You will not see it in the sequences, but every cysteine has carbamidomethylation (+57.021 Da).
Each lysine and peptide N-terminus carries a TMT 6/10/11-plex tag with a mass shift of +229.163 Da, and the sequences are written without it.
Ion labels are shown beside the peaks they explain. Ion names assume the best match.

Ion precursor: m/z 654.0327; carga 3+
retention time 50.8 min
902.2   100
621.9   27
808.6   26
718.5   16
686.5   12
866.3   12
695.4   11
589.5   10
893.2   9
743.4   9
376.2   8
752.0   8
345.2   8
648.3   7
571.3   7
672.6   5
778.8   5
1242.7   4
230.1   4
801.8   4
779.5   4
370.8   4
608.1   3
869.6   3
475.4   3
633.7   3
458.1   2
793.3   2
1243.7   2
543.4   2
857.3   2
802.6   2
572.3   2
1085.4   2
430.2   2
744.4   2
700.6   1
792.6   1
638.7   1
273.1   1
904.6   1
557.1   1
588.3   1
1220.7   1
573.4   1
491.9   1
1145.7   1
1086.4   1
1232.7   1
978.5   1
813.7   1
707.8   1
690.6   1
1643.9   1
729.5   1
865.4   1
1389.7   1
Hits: unassigned

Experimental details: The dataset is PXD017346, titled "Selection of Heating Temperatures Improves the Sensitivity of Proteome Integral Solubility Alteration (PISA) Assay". Biological source: Homo sapiens. Proteins were digested with trypsin. For these measurements the instrument was Orbitrap Fusion and fragmentation was done by CID. Fragment m/z values are accurate only to about 0.5.